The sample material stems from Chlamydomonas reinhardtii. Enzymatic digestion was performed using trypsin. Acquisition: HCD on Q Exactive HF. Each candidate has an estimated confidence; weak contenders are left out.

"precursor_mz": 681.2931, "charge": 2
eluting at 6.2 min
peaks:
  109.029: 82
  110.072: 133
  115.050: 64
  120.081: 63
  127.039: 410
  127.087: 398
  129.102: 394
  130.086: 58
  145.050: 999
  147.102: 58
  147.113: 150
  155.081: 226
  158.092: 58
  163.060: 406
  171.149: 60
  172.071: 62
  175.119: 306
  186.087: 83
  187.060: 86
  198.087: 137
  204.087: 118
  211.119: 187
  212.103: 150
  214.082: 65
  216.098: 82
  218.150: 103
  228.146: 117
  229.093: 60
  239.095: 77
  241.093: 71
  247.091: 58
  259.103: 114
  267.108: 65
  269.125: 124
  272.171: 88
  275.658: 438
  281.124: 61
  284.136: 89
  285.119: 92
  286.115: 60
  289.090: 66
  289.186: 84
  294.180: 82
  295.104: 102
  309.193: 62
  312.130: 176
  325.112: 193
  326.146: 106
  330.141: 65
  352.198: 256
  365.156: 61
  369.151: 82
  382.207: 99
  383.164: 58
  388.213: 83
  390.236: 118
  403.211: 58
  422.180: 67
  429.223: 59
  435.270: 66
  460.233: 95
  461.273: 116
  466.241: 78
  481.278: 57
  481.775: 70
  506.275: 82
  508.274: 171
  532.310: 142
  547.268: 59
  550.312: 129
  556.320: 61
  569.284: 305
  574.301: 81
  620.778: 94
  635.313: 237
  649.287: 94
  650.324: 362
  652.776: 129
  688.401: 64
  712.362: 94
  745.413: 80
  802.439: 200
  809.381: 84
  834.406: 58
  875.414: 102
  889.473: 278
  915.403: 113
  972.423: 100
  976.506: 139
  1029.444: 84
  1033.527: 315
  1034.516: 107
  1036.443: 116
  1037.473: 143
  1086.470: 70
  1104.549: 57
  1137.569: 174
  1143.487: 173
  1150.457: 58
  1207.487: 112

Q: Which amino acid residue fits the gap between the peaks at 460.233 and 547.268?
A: Here the gap is 87.035, a match for serine (S) with its residue mass of 87.032.

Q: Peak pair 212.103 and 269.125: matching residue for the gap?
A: They sit 57.022 apart, and that matches glycine (G) (residue mass 57.021).

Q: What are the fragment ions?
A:
175.119: y1 +R
403.211: y3 +PM
460.233: y4 +G
547.268: y5 +S
1150.457: y14
1207.487: y15 +G
652.776: y16^2 +P
155.081: b2 +GP
212.103: b3 +G
269.125: b4 +G
326.146: b5 +G
383.164: b6 +G
158.092: y1-NH3
915.403: y11-CH4SO
1086.470: y14-CH4SO
620.778: y16-CH4SO^2
365.156: b6-H2O
422.180: b7-H2O
127.087: a2
649.287: precursor-CH4SO^2

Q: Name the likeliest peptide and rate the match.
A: GPGGGGGGGGGM[+15.9949]SGPMR
Estimated probability: 90%
Another precursor seems to contribute: GGGSAGSSGGGVAATAAK (2+), giving b2 115.050, y1 147.113, b3 172.071, y2 218.150, b4 259.103, y3 289.186, b5 330.141, y4 390.236, y5 461.273, y6 532.310, y8 688.401, y10 802.439, y11 889.473, y12 976.506, y13 1033.527